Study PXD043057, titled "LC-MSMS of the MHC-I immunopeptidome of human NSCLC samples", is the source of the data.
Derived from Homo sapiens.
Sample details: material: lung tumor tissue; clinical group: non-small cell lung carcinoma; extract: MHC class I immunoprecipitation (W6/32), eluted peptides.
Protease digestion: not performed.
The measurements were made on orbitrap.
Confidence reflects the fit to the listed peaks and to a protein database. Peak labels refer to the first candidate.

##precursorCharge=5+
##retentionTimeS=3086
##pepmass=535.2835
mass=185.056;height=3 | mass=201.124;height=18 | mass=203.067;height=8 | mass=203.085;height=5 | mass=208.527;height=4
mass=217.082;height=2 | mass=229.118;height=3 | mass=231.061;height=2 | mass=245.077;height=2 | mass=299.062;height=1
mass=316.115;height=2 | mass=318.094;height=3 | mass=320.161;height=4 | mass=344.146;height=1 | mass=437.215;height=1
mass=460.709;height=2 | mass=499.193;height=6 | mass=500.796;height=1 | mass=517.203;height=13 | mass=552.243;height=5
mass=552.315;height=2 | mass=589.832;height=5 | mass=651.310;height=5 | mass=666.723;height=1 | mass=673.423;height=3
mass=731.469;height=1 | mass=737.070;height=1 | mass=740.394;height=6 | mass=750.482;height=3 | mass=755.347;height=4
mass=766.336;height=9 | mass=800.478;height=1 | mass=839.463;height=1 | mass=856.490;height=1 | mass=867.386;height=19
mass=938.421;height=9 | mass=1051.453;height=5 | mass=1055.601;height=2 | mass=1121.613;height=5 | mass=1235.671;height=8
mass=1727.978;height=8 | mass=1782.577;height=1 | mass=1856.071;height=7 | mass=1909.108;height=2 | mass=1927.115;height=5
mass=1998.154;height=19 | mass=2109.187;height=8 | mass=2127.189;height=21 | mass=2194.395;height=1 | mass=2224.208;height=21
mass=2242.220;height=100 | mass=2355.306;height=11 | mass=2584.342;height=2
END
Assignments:
* 673.423 = y6
* 1727.978 = y14
* 1856.071 = y15 +K
* 1927.115 = y16 +A
* 1998.154 = y17 +A
* 666.723 = y17^3
* 2127.189 = y18 +E
* 2242.220 = y19 +D
* 1121.613 = y19^2
* 2355.306 = y20 +L
* 1235.671 = y21^2 +D
* 203.067 = b2 +SD
* 318.094 = b3 +D
* 1909.108 = y16-H2O
* 2109.187 = y18-H2O
* 2224.208 = y19-H2O
* 185.056 = b2-H2O
* 201.124 = int DL-CO
* 217.082 = int DE-CO
* 229.118 = int DL
* 231.061 = int DD
* 245.077 = int DE
* 316.115 = int DEA
* 344.146 = int DDL
Peptide candidates:
1. SDDLDEAAKEFQEKHKKEVGKLK (confidence 0.90)
Elemental formula: C116H190N32O40; Calculated mass: 2671.3817 Da; Matched intensity: 68%; Backbone bonds with an ion: 9 of 22; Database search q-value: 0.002; Protein: RNA cytidine acetyltransferase (NAT10, Q9H0A0); Protein's organism: Homo sapiens